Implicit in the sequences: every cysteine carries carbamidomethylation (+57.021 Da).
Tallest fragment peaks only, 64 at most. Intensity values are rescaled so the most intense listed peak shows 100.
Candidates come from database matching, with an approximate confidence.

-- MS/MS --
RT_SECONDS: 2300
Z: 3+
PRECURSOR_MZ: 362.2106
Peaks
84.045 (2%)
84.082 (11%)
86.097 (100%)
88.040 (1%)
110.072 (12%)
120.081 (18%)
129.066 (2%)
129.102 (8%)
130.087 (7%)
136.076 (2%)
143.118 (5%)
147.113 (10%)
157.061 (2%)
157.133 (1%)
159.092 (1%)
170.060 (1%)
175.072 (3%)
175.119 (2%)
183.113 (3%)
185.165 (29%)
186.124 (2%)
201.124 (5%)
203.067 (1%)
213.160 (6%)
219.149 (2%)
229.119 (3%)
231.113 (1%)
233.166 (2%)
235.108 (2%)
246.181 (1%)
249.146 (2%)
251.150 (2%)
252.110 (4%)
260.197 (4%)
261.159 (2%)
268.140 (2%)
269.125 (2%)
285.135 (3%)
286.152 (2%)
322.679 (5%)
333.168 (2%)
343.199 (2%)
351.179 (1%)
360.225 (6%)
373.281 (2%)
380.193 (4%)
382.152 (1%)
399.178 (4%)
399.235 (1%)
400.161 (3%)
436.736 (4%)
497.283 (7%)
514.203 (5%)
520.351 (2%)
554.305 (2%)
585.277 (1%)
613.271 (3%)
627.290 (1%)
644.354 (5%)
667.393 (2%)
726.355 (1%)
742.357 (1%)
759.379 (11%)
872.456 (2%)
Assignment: LVLDFHNVK (99%)
Monoisotopic mass: 1083.6077 Da
Intensity explained: 81%
Backbone bonds with an ion: 7 of 8
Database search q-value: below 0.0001
Neutral mass: 1083.610 Da
Order not shown by the fragments: L1-V2
Fragment annotation:
84.082: immonium K-NH3
86.097: immonium L/I
88.040: immonium D
110.072: immonium H
120.081: immonium F
129.102: y1-H2O
130.087: y1-NH3
147.113: y1
185.165: a2
201.124: internal LD-CO
213.160: b2
229.119: internal LD
246.181: y2
249.146: y4^2
252.110: internal HN
285.135: internal FH
322.679: y5^2
343.199: y3-NH3
351.179: internal HNV
360.225: y3
380.193: y6^2
399.178: internal FHN
400.161: internal DFH
436.736: y7^2
497.283: y4
514.203: internal DFHN
644.354: y5
742.357: y6-NH3
759.379: y6
872.456: y7

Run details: Protease: trypsin. Fragmentation was done with HCD.